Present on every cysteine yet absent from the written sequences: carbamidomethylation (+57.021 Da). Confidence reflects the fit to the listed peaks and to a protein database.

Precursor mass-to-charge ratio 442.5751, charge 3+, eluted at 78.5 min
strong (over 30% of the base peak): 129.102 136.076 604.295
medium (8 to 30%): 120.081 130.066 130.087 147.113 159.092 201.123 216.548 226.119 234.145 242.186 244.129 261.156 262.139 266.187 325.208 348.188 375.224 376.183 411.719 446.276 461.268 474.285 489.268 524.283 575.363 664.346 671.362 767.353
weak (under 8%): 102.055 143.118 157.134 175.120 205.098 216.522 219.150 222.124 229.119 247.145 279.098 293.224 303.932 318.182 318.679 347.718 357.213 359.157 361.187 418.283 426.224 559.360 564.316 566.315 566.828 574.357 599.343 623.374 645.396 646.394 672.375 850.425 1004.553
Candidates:
- LKFGIYDIDNK (prob. 99%)
Elemental formula: C62H96N14O18
Backbone bonds with an ion: 8 of 10
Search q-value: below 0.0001
From protein: Copine-3 (Cpne3, Q8BT60)
Residues: 75-85
Protein's organism: Mus musculus
Order not shown by the fragments: L1-K2, F3-G4
Interpreted peaks:
y1-H2O	129.102
imm Y	136.076
y5	604.295
y2	261.156
imm F	120.081
y1	147.113
y3	376.183
y4	489.268
y1-NH3	130.087
b9-H2O^2+	524.283
y6	767.353
y2-NH3	244.129
b4	446.276
b2	242.186
a4	418.283
b5	559.360
int. FGI	318.182
y3-NH3	359.157

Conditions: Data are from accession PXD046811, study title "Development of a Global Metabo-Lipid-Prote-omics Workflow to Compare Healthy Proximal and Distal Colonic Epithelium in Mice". The material is from Mus musculus. Experimental condition: genotype: wild type; health: healthy. Digestion was done with trypsin. The fragmentation method was HCD, and the measurements were made on Q Exactive HF-X.